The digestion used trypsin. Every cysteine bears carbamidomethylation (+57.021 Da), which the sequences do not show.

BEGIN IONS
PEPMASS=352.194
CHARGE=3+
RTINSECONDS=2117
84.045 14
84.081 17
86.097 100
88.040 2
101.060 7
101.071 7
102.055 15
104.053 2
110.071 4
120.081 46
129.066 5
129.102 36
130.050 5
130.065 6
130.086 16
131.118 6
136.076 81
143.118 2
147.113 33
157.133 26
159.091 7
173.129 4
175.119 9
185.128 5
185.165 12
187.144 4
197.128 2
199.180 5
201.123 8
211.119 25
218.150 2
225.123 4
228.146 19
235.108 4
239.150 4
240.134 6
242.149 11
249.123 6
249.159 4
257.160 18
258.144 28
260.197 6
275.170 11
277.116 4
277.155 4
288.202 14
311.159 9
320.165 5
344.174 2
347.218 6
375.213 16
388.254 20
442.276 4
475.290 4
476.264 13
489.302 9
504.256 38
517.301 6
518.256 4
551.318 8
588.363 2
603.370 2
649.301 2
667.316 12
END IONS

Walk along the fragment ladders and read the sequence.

The precursor at m/z 352.194 with charge 3+ has a neutral mass of 1053.560 Da.

Start at 19.018 (water plus a proton) and follow the y series from the C-terminus:
y1 147.113: +128.095 = K
y2 275.170: +128.057 = Q
y3 388.254: +113.084 = L/I
y4 551.318: +163.064 = Y
What remains between the final y ion and the whole peptide (MH+)? 503.25 = residues not identified by this step

b series | from N-terminus | start H+ (1.007):
b2 228.146: +227.139 = a gap that may be A + R, or L/I + N, or Q + V (this step gives no order)
b3 375.213: +147.067 = F
b4 504.256: +129.043 = E
b5 667.316: +163.060 = Y
Spacing between the final b ion and MH+ minus water: 369.24 = residues not identified by this step

What the steps support is [227.139 Da]FEYLQK; they leave the rest open. Each L may be isoleucine.

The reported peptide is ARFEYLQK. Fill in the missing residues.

227.139: AR, 227.138 by calculation
Total: 1053.561 Da calculated, 1053.560 Da from the precursor.

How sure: 0.99
Annotated peaks: 84.045 (E-H2O immonium), 84.081 (K-NH3 immonium), 86.097 (L/I immonium), 101.071 (Q immonium), 102.055 (E immonium), 120.081 (F immonium), 129.102 (y1-H2O), 130.086 (y1-NH3), 136.076 (Y immonium), 147.113 (y1), 211.119 (b2-NH3), 228.146 (b2), 242.149 (int(LQ)), 249.123 (int(FE-CO)), 249.159 (int(YL-CO)), 257.160 (y2-H2O), 258.144 (y2-NH3), 275.170 (y2), 277.116 (int(FE)), 277.155 (int(YL)), 347.218 (a3), 375.213 (b3), 388.254 (y3), 476.264 (a4), 504.256 (b4), 551.318 (y4), 667.316 (b5)